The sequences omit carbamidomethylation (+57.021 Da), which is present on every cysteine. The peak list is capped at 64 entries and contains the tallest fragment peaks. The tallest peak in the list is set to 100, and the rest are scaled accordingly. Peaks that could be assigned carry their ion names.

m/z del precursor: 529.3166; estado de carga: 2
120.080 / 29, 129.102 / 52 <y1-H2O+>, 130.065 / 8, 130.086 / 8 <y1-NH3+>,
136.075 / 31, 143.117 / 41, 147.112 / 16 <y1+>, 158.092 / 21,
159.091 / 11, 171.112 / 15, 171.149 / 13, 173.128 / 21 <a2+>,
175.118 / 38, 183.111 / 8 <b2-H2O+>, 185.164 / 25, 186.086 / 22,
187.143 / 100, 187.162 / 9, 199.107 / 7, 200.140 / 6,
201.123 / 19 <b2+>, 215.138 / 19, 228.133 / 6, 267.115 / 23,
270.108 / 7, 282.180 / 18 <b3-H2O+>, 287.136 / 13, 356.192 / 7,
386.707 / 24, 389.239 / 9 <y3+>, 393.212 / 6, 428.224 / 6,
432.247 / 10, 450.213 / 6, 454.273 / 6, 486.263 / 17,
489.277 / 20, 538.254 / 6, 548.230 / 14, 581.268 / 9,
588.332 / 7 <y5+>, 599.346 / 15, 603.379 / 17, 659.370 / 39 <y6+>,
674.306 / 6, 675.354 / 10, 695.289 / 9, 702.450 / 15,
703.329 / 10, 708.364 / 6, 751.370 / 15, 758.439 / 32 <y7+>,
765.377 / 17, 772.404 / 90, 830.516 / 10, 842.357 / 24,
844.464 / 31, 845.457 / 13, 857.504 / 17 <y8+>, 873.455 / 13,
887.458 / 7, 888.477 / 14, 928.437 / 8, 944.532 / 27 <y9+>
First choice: ISVVAAQLEK
ID confidence: secure, 99%
Modifications: none; Molecular formula: C47H84N12O15; Calculated mass: 1056.6179 Da; Mass error: +0.7 ppm; Bonds covered: 7 of 9; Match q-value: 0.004; Precursor neutral mass: 1056.619 Da

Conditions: Derived from Caenorhabditis elegans. Conditions of this sample: material: embryos; treatment: heat stress (26 °C); extract: GFP-Trap immunoprecipitation. Enzyme used for proteolysis: trypsin. Fragmentation was carried out by HCD, with Orbitrap Exploris 480 as the instrument.